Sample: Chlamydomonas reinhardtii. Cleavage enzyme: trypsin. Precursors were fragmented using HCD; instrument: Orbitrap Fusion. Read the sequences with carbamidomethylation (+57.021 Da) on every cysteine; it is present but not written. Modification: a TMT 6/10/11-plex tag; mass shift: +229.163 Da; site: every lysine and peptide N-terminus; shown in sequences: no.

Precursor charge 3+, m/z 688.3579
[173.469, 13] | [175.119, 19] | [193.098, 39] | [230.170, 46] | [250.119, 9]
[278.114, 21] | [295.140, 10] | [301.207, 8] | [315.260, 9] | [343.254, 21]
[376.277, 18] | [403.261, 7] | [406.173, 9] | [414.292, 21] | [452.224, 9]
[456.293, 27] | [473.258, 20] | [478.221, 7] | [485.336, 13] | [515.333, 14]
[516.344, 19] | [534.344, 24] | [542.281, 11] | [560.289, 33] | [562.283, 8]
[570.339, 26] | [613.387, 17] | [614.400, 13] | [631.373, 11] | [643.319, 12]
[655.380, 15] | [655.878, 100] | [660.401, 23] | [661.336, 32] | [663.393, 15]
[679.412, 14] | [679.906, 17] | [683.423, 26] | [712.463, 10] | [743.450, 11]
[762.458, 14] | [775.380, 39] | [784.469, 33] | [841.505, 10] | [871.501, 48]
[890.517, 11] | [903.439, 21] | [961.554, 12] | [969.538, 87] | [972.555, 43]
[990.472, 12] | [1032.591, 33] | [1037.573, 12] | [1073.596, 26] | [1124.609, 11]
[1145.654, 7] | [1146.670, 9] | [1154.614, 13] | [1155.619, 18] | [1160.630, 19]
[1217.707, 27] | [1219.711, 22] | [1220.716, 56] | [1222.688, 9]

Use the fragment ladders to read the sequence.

With m/z 688.3579 and charge 3+, the precursor has a neutral mass of 2062.052 Da.

y-ion ladder, read starting at the C-terminus, from H2O plus a proton (19.018):
y1 175.119: +156.101 = R
y(n) 456.293: +281.174 = unidentified residues
y(n) 570.339: +114.046 = N
y(n) 683.423: +113.084 = L/I
y(n) 784.469: +101.046 = T
y(n) 871.501: +87.032 = S
y(n) 972.555: +101.054 = T
y(n) 1073.596: +101.041 = T
y(n) 1160.630: +87.034 = S
MH+ - last y ion: 902.43 = unidentified residues

b ions: N-terminus first, starting mass one proton (1.007):
b(n) 473.258: +472.251 = a gap that could be D + Q, or E + N, or G + W, after taking off the terminal +229.16
b(n) 560.289: +87.031 = S
b(n) 661.336: +101.047 = T
b(n) 775.380: +114.044 = N
b(n) 903.439: +128.059 = Q
b(n) 990.472: +87.033 = S

Reading, N- to C-terminus: [gap 472.251]STNQSTTSTLN[gap 281.174]R (unresolved stretches are given as masses). L = Leu or Ile.

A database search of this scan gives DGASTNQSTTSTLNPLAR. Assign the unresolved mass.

(tmt)-DGA weighs 472.248, for the gap of 472.251.
PLA weighs 281.174, for the gap of 281.174.
The peptide's calculated mass is 2062.049 Da.

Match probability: 99%
Identified fragments: 175.119 = y1, 230.170 = cleaved tag, 456.293 = y4, 473.258 = b3, 542.281 = b4-18, 560.289 = b4, 570.339 = y5, 661.336 = b5, 683.423 = y6, 775.380 = b6, 784.469 = y7, 871.501 = y8, 903.439 = b7, 972.555 = y9, 990.472 = b8, 1073.596 = y10, 1160.630 = y11